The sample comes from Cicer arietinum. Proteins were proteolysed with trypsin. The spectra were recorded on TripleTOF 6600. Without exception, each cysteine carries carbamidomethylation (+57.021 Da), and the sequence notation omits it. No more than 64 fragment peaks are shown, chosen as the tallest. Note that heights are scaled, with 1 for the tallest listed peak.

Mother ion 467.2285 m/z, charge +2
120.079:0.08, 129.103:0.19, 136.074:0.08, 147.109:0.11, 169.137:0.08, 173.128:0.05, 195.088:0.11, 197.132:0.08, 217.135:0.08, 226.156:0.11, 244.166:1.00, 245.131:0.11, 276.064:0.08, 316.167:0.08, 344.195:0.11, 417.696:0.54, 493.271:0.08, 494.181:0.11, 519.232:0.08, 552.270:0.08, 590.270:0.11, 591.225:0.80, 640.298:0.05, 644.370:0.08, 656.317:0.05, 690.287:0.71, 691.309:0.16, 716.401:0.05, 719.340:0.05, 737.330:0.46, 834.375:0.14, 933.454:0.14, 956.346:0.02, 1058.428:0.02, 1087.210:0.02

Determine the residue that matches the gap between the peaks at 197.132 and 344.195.
Spacing 147.063 -> phenylalanine (F), residue mass 147.068.

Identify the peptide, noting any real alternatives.
VPFACDPK
Certainty: near certain
Other possibilities: -

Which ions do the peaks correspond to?
244.17 [y2+], 519.23 [y4+], 590.27 [y5+], 737.33 [y6+], 834.38 [y7+], 417.70 [y7++], 197.13 [b2+], 344.20 [b3+], 690.29 [b6+], 129.10 [y1-H2O+], 226.16 [y2-H2O+], 933.45 [p+], 217.14 [internal PF-CO], 245.13 [internal PF], 276.06 [internal CD], 316.17 [internal PFA], 591.23 [internal PFACD], 120.08 [F immonium]

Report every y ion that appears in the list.
y2, y4, y5, y6 and y7.

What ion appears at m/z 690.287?
You are looking at b6+ at m/z 690.287, which corresponds to the first 6 residues (VPFACD), charge 1+.